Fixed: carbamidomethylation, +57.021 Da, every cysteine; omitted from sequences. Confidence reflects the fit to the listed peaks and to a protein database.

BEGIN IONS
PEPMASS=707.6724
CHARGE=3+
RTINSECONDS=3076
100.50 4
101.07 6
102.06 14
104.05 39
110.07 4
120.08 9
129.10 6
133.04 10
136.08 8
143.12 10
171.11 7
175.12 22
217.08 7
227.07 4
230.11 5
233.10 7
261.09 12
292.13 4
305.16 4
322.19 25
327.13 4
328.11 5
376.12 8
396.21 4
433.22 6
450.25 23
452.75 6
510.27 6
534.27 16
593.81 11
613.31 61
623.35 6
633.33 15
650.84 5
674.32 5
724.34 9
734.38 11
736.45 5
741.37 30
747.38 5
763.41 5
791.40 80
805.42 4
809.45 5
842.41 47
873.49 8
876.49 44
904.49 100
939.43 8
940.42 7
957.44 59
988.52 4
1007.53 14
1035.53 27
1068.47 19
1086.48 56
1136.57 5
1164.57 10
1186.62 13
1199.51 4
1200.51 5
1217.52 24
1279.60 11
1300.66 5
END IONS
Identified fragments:
y1 175.12
y2 322.19
y3 450.25
y4 613.31
y5 741.37
y6 842.41
y7 957.44
y8 1086.48
y9 1217.52
b4 534.27
b5 633.33
b6 734.38
b7 791.40
b7²⁺ 396.21
b8 904.49
b8²⁺ 452.75
b9 1035.53
b10 1164.57
b11 1279.60
y2-NH3 305.16
y3-NH3 433.22
y5-NH3 724.34
y7-H2O 939.43
y7-NH3 940.42
y8-H2O 1068.47
y9-H2O 1199.51
y9-NH3 1200.51
a7 763.41
a8 876.49
a9 1007.53
a10 1136.57
internal-GL-CO 143.12
internal-GL 171.11
internal-DT 217.08
internal-TQ 230.11
internal-ME-CO 233.10
internal-ME 261.09
internal-QY 292.13
internal-MED 376.12
immonium Q 101.07
immonium E 102.06
immonium M 104.05
immonium F 120.08
immonium Y 136.08
Peptide: TRFEVTGLMEDTQYQFR - high, 99%
Chemical formula: C93H141N25O30S; Monoisotopic mass: 2119.9997 Da; Precursor error: -2.0 ppm; Bonds covered: 13 of 16; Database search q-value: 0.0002; Protein match: Titin (TTN, Q8WZ42); Precursor neutral mass: 2119.995 Da

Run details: Origin (species): Homo sapiens. Sample conditions: material: right atrium biopsy; clinical group: mitral valve regurgitation; fraction: 9. Protease used: trypsin. Note that the data were acquired on Q Exactive with HCD fragmentation.